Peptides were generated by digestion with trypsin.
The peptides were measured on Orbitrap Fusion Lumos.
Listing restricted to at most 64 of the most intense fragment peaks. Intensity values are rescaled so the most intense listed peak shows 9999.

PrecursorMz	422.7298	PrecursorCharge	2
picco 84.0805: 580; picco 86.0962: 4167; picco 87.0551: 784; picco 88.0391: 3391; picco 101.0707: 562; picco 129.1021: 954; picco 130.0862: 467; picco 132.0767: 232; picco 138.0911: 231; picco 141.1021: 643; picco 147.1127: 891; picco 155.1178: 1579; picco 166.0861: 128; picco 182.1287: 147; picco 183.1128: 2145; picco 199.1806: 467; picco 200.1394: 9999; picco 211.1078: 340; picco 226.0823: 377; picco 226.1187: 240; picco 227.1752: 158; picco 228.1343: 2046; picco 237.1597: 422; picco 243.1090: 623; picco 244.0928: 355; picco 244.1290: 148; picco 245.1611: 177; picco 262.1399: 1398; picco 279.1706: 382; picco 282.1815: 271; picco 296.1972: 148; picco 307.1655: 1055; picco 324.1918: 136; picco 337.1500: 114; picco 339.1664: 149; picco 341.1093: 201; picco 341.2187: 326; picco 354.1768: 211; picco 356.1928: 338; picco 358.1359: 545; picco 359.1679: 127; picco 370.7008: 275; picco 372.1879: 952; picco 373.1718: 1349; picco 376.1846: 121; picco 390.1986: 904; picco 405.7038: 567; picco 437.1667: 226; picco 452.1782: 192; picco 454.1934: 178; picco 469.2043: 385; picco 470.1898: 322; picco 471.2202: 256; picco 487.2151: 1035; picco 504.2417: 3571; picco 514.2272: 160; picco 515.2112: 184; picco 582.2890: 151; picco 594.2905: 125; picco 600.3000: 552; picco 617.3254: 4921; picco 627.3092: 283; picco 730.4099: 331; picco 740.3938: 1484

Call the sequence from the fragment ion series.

Precursor at m/z 422.7298 and 2+, hence neutral mass 843.445 Da.

From the C-terminus, the y series, with water plus one proton (19.018) as its origin:
y1 147.1127: +128.0949 = K
y2 262.1399: +115.0272 = D
y3 390.1986: +128.0587 = Q
y4 504.2417: +114.0431 = N
y5 617.3254: +113.0837 = L/I
y6 730.4099: +113.0845 = L/I
Gap between the last y ion and the whole peptide (MH+): 114.04 = N

b-ion ladder, read starting at the N-terminus, from a single proton (1.007):
b2 228.1343: +227.1270 = a gap that may be A + R, or L/I + N, or Q + V (this step gives no order)
b3 341.2187: +113.0844 = L/I

Calculated mass 843.445 Da; matched peptide NLLNQDK. Telling L from I takes more than these masses.

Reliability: 0.99
Assigned peaks:
- K-NH3 immonium, 84.0805
- L/I immonium, 86.0962
- a1, 87.0551
- D immonium, 88.0391
- Q immonium, 101.0707
- y1-H2O, 129.1021
- y1-NH3, 130.0862
- y1, 147.1127
- internal LL-CO, 199.1806
- a2, 200.1394
- b2-NH3, 211.1078
- internal LL, 227.1752
- b2, 228.1343
- internal NQ, 243.1090
- internal QD, 244.0928
- y2-H2O, 244.1290
- y2, 262.1399
- b3-NH3, 324.1918
- b3, 341.2187
- internal LNQ, 356.1928
- internal NQD, 358.1359
- y3-H2O, 372.1879
- y3-NH3, 373.1718
- y3, 390.1986
- internal LNQD, 471.2202
- y4-NH3, 487.2151
- y4, 504.2417
- y5-NH3, 600.3000
- y5, 617.3254
- y6, 730.4099